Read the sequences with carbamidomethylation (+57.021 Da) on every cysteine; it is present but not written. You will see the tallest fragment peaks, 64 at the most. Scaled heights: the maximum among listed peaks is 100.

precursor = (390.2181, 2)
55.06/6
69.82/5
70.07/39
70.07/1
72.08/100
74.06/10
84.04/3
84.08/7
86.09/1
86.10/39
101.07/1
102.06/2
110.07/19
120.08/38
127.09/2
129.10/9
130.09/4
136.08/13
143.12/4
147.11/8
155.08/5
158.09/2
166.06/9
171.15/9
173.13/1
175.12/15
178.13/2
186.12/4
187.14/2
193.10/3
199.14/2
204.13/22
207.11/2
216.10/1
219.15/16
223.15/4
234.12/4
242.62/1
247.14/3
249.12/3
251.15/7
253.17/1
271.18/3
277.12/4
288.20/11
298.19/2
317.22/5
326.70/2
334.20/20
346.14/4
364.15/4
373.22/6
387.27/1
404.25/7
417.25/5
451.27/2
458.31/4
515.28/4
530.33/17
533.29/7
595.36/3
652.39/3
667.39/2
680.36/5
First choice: VFESIGK
Confidence in the match: almost certain, 99%
Molecular formula: C36H58N8O11
Matched intensity: 54%
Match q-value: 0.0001
Protein: Prohibitin 1 (PHB1, P35232)
Residues: 5-11
Taxon: Homo sapiens
Measured neutral mass: 778.422 Da
Order not fixed by the main ion series: none
Peak annotations: y1 (147.11), y2 (204.13), y3 (317.22), y4 (404.25), y5 (533.29), y6 (680.36), b2 (247.14), y1-18 (129.10), y1-17 (130.09), y2-18 (186.12), y5-18 (515.28), a2 (219.15), internal FE-28 (249.12), internal FE (277.12), internal FES-18 (346.14), internal FES (364.15), immonium V (72.08), immonium E-18 (84.04), immonium K-17 (84.08), immonium L/I (86.10), immonium E (102.06), immonium F (120.08)

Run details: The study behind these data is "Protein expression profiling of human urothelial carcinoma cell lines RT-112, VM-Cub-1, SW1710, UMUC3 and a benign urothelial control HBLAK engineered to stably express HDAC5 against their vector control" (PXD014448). Taxonomy: Homo sapiens. Enzymatic digestion was performed using trypsin. Instrument used: Q Exactive. Fragmentation used: HCD.